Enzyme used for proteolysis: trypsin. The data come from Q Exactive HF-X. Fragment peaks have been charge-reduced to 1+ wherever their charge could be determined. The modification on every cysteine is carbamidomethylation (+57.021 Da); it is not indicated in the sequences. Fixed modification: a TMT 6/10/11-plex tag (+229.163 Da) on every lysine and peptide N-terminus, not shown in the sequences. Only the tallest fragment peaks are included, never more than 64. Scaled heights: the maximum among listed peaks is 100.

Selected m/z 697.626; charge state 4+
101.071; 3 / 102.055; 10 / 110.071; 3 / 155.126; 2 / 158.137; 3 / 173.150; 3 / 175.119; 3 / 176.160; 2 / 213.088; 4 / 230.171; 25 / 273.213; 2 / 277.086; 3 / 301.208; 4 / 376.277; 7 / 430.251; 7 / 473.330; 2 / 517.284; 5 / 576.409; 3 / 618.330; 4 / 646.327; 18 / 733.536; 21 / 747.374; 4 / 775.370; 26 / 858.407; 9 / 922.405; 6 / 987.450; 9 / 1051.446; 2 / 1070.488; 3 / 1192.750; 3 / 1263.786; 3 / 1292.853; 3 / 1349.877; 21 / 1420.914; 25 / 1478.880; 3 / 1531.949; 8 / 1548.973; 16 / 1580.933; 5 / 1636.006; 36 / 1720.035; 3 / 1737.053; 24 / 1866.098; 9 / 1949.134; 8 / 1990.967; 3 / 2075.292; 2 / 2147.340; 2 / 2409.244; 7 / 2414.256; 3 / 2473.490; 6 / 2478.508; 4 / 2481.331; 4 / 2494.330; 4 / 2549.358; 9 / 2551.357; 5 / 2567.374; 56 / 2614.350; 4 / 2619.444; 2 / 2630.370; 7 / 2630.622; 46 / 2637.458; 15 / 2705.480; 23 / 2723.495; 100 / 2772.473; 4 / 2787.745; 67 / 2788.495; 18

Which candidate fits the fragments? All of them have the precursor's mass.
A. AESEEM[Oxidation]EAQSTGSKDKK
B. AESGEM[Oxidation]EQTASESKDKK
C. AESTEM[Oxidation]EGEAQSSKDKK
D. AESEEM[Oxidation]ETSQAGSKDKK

D = AESEEM[Oxidation]ETSQAGSKDKK. Matched b and y ions per candidate: 13 for A, 6 for B, 8 for C and 16 for D.

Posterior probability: 99%
Explained peaks:
| m/z | ion |
|---|---|
| 101.071 | imm. Q |
| 102.055 | imm. E |
| 230.171 | intact tag |
| 273.213 | a1 |
| 301.208 | b1 |
| 376.277 | y1 |
| 430.251 | b2 |
| 517.284 | b3 |
| 618.330 | a4 |
| 646.327 | b4 |
| 733.536 | y2 |
| 747.374 | a5 |
| 775.370 | b5 |
| 858.407 | b6-64 |
| 922.405 | b6 |
| 987.450 | b7-64 |
| 1051.446 | b7 |
| 1292.853 | y5 |
| 1349.877 | y6 |
| 1420.914 | y7 |
| 1531.949 | y8-17 |
| 1548.973 | y8 |
| 1636.006 | y9 |
| 1720.035 | y10-17 |
| 1737.053 | y10 |
| 1866.098 | y11 |
| 1949.134 | y12-64 |
| 1990.967 | b15-64 |